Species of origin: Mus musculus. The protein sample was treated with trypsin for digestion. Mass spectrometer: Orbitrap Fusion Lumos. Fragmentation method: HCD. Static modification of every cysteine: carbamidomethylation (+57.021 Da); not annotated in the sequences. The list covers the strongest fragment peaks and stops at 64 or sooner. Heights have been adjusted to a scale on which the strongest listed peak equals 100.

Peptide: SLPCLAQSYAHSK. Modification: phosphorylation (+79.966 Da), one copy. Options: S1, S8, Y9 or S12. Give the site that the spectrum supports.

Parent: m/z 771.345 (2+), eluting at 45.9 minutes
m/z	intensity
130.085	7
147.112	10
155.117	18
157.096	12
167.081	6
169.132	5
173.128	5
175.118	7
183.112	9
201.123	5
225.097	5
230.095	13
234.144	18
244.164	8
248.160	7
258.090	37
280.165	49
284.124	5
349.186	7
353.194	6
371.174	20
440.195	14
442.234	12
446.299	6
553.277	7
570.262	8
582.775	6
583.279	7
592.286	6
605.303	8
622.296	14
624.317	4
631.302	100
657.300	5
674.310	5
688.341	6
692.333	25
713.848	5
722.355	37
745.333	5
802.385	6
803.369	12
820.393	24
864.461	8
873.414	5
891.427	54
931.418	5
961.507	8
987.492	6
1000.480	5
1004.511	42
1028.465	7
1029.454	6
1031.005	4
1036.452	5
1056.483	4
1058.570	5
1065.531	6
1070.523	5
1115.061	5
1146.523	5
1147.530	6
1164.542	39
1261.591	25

The site is S1: S(ph)LPCLAQSYAHSK. The modification must be on S1, not on S8, to fit y11++ at 631.302, y8 at 891.427 and y9 at 1004.511. y11++ at 631.302, y8 at 891.427 and y9 at 1004.511 will fit S1 but will not fit Y9. Putting the modification on S1 matches y11++ at 631.302, y8 at 891.427 and y9 at 1004.511; putting it on S12 does not.

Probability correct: 0.99
Explained peaks:
631.302: y11++
891.427: y8
280.165: b3-H3PO4
1004.511: y9
1164.542: y10
258.090: internal-PC
722.355: precursor-H3PO4++
1261.591: y11
692.333: y6
820.393: y7
371.174: internal-LPC
234.144: y2
440.195: b4-H3PO4
622.296: y11-H2O++
230.095: internal-PC-CO
803.369: y7-NH3
442.234: y4
147.112: y1
183.112: b2-H3PO4
605.303: y5
583.279: y10++ iso1
553.277: b5-H3PO4
130.085: y1-NH3
582.775: y10++
987.492: y9-NH3
802.385: y7-H2O
353.194: y3-H2O
1147.530: y10-H2O iso1
1146.523: y10-H2O
873.414: y8-H2O
225.097: internal-HS
657.300: internal-PCLAQS
624.317: b6-H3PO4